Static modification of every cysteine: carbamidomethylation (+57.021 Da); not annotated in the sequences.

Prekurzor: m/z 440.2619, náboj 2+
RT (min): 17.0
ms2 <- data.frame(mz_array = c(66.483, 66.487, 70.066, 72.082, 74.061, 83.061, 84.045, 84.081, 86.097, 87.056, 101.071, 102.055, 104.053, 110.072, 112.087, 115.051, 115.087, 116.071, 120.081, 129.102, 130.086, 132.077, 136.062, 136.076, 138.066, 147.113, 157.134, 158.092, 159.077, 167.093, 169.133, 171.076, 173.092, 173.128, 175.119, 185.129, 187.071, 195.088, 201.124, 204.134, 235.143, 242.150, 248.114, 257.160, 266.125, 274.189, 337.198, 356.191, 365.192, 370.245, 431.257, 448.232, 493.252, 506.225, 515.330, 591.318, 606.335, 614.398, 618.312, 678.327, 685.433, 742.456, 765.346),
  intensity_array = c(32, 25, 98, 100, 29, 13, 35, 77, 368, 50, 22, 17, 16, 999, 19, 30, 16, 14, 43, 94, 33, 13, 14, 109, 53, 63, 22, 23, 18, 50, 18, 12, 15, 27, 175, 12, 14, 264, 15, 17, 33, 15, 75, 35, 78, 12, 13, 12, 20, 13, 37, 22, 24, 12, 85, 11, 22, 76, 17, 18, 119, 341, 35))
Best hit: HGAVGALVR, near certain, 99%
Mods: none; Molecular formula: C38H66N14O10; Calculated mass: 878.5086 Da; Precursor error: +0.7 ppm; Explained intensity: 72%; Observed mass: 878.509 Da; Order not shown by the fragments: G5-A6
What each peak is: 110.072 (H immonium); 86.097 (L/I immonium); 742.456 (y8); 195.088 (b2); 175.119 (y1); 685.433 (y7); 72.082 (V immonium); 515.330 (y5); 266.125 (b3); 614.398 (y6); 248.114 (b3-18); 167.093 (a2); 431.257 (precursor-18^2); 257.160 (y2-17); 493.252 (b6); 158.092 (y1-17); 157.134 (internal AL-28); 606.335 (b7); 365.192 (b4); 112.087 (R-17 immonium); 242.150 (internal GAL); 370.245 (y3-17); 337.198 (a4); 274.189 (y2); 185.129 (internal AL)

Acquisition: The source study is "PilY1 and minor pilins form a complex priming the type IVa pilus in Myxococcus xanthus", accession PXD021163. The sample was taken from Myxococcus xanthus DK 1622. Conditions of this sample: strain: DK1622 derivative. Proteins were digested with trypsin. What were the spectra measured on? Q Exactive.